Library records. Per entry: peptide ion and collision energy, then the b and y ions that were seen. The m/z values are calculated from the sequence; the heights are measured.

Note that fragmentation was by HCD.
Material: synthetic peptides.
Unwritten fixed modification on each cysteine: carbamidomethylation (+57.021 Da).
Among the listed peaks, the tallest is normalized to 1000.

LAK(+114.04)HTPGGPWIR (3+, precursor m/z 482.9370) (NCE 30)
-----
175.1190/420 [y1+]
185.1284/190 [b2+]
282.6663/60 [b4++]
286.1712/150 [y4++]
288.2030/130 [y2+]
333.1901/70 [b5++]
391.7190/730 [y7++]
410.2272/50 [b7++]
427.2664/40 [b3+]
442.2429/80 [y8++]
474.2823/150 [y3+]
510.7723/110 [y9++]
564.3253/170 [b4+]
571.3351/220 [y4+]
580.3040/70 [b10++]
628.3566/220 [y5+]
631.8412/220 [y10++]
665.3729/120 [b5+]
667.3598/450 [y11++]
685.3780/500 [y6+]
782.4308/1000 [y7+]
883.4785/160 [y8+]
1020.5374/70 [y9+]
-----

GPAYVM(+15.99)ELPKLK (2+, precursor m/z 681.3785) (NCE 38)
-----
147.1128/150 [y1+]
155.0815/790 [b2+]
226.1186/750 [b3+]
260.1969/270 [y2+]
388.2918/70 [y3+]
389.1819/120 [b4+]
437.7570/20 [y7++]
485.3446/1000 [y4+]
487.2912/20 [y8++]
488.2504/40 [b5+]
568.8228/10 [y9++]
598.4286/140 [y5+]
727.4713/80 [y6+]
764.3284/20 [b7+]
874.5067/140 [y7+]
877.4124/20 [b8+]
973.5751/100 [y8+]
1136.6384/50 [y9+]
1207.6755/30 [y10+]
-----

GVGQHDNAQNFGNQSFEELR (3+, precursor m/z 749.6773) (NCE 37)
-----
157.0972/220 [b2+]
175.1190/520 [y1+]
214.1186/30 [b3+]
288.2030/690 [y2+]
342.1772/20 [b4+]
390.1752/90 [b8++]
417.2456/420 [y3+]
454.2045/40 [b9++]
479.2361/150 [b5+]
511.2259/80 [b10++]
546.2882/410 [y4+]
584.7601/50 [b11++]
594.2631/160 [b6+]
670.2924/10 [b13++]
693.3566/550 [y5+]
708.3060/200 [b7+]
734.3217/90 [b14++]
779.3431/330 [b8+]
780.3887/1000 [y6+]
907.4017/250 [b9+]
908.4472/350 [y7+]
1021.4446/210 [b10+]
1022.4902/340 [y8+]
1079.5116/720 [y9+]
1168.5131/30 [b11+]
1225.5344/20 [b12+]
1226.5801/180 [y10+]
1340.6229/100 [y11+]
-----

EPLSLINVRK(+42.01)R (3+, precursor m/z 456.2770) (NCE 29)
-----
175.1190/20 [y1+]
357.7221/60 [y5++]
414.2641/290 [y6++]
470.8062/360 [y7++]
514.3222/1000 [y8++]
570.8642/580 [y9++]
619.3906/20 [y10++]
-----

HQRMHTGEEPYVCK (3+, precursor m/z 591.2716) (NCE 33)
-----
136.0755/90 [immonium Y]
147.1128/310 [y1+]
266.1248/80 [b2+]
307.1435/1000 [y2+]
333.6676/50 [y5++]
345.6663/220 [b5++]
396.1901/80 [b6++]
406.2119/180 [y3+]
422.2259/40 [b3+]
424.7008/50 [b7++]
489.2221/270 [b8++]
553.2664/120 [b4+]
553.7435/880 [b9++]
569.2752/40 [y4+]
602.2698/660 [b10++]
666.3279/330 [y5+]
675.7945/100 [y11++]
683.8015/840 [b11++]
690.3253/150 [b5+]
733.3357/240 [b12++]
753.8450/50 [y12++]
817.8743/120 [y13++]
977.4370/90 [b8+]
981.4346/100 [y8+]
1082.4823/80 [y9+]
1106.4796/170 [b9+]
-----

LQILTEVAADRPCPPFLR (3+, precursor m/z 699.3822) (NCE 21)
-----
242.1499/640 [b2+]
355.2340/250 [b3+]
468.3181/80 [b4+]
521.7844/20 [y8++]
569.3657/30 [b5+]
579.2979/20 [y9++]
605.8431/10 [b11++]
614.8164/70 [y10++]
650.3350/120 [y11++]
698.4083/20 [b6+]
699.8692/290 [y12++]
764.3904/140 [y13++]
797.4767/20 [b7+]
814.9143/450 [y14++]
868.5139/10 [b8+]
871.4564/570 [y15++]
886.4604/10 [y7+]
927.9984/1000 [y16++]
992.0276/20 [y17++]
-----

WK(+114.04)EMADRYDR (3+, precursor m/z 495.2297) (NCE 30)
-----
175.1190/140 [y1+]
305.1588/100 [y4++]
362.6723/10 [y5++]
398.1908/60 [y6++]
429.2245/20 [b2+]
453.2092/30 [y3+]
463.7111/180 [y7++]
528.2324/1000 [y8++]
558.2671/10 [b3+]
609.3104/20 [y4+]
649.3013/600 [y9++]
689.3076/10 [b4+]
-----

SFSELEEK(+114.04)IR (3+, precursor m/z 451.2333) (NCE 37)
-----
175.1190/600 [y1+]
235.1077/430 [b2+]
288.2030/580 [y2+]
322.1397/90 [b3+]
451.1823/40 [b4+]
451.2587/40 [y6++]
530.3409/610 [y3+]
659.3835/1000 [y4+]
788.4261/990 [y5+]
901.5101/590 [y6+]
1030.5527/40 [y7+]
1117.5847/30 [y8+]
-----